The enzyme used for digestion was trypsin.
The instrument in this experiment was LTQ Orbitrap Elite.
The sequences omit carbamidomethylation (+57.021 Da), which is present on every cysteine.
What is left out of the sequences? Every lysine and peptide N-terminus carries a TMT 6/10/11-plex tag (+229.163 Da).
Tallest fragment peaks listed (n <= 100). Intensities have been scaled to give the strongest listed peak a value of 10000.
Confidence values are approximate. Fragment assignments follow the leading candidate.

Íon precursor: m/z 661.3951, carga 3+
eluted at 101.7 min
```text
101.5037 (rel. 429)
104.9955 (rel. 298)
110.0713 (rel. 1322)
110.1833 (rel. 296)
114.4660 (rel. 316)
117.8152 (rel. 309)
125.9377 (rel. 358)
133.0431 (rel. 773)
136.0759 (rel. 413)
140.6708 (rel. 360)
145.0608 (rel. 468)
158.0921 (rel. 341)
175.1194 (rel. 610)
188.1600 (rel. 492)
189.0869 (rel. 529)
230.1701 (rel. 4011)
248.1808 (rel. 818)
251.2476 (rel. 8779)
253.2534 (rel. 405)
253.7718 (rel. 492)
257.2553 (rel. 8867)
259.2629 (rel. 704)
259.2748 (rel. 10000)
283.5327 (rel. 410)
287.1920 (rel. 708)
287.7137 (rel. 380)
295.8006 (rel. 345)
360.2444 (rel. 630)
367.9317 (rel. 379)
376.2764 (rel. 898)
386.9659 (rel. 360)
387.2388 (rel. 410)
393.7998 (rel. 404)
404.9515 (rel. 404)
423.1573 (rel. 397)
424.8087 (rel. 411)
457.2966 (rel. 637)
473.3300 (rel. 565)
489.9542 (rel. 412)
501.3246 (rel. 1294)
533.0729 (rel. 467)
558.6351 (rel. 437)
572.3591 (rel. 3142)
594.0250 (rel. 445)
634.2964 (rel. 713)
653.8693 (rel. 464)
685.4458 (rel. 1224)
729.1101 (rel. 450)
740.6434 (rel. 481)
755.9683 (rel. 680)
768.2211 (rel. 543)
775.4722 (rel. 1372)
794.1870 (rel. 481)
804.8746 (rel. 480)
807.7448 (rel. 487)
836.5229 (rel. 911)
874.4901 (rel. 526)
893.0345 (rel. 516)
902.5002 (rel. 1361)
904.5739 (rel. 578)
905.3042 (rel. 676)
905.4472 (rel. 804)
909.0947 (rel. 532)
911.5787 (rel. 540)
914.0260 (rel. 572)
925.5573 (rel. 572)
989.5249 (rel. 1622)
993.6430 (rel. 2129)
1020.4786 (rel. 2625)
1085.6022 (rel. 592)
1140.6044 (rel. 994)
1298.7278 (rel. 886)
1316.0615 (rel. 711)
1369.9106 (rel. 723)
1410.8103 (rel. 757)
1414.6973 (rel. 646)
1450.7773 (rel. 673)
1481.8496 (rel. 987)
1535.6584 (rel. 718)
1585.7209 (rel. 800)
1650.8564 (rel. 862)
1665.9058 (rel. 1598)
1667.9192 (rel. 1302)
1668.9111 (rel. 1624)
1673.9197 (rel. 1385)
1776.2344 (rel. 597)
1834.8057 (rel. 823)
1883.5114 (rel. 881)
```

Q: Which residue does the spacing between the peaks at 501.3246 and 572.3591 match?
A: The gap comes to 71.0345. The residue that fits is alanine (A), residue mass 71.0371.

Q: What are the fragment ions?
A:
376.2764  y1
993.6430  y4
1410.8103  y8
1481.8496  y9
287.1920  b1
501.3246  b3
572.3591  b4
685.4458  b5
902.5002  b7
989.5249  b8
360.2444  a2
473.3300  a3
133.0431  imm. C(cam)
136.0759  imm. Y
230.1701  intact tag

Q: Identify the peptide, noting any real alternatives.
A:
- GTLALGCSPYKK: 0.99